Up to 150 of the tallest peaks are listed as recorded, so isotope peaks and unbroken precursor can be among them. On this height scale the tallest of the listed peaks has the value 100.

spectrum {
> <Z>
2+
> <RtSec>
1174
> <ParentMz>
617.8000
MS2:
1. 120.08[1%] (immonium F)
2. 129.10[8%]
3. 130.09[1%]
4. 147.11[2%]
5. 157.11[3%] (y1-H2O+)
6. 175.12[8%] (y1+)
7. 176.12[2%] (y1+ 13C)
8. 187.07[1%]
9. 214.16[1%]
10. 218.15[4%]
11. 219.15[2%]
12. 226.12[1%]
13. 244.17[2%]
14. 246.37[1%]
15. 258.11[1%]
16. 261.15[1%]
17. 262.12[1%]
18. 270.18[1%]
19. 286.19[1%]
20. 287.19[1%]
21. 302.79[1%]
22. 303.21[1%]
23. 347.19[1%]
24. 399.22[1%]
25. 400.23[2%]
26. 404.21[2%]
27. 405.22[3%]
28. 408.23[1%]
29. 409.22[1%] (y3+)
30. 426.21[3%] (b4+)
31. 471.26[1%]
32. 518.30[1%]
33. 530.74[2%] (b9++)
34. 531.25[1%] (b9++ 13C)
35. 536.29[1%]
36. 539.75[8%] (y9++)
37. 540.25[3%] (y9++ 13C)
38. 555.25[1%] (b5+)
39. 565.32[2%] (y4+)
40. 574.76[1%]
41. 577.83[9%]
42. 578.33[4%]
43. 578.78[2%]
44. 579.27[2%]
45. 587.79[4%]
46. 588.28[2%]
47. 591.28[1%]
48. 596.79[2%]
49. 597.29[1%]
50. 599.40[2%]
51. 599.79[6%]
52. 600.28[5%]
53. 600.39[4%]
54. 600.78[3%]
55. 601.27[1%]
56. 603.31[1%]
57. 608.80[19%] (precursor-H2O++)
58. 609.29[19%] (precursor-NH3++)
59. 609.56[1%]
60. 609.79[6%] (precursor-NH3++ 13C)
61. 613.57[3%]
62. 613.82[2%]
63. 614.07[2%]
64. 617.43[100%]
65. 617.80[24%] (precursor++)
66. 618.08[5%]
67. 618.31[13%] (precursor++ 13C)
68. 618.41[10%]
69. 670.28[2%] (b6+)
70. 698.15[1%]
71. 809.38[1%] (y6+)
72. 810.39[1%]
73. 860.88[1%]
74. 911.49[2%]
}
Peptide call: RGPDEDRFSR
How sure: firm
Not ruled out: none in contention
Modified residues: none
Calculated monoisotopic mass: 1233.5850 Da
Mass error: +0.3 ppm
Bond coverage: 6 of 9
Species: Mus musculus

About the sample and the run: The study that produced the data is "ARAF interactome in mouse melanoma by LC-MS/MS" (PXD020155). The sample is from Mus musculus. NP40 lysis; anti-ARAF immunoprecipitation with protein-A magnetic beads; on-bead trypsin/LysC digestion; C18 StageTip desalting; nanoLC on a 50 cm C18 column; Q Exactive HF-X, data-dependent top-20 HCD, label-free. Sample conditions: strain: NRAS-mutated mouse melanoma cells; material: cultured melanoma cells; medium: HAM F-12 with 10% fetal bovine serum; extract: anti-ARAF immunoprecipitation, on-bead tryptic digest. The enzyme used for digestion was trypsin. Acquired on Q Exactive HF-X with HCD.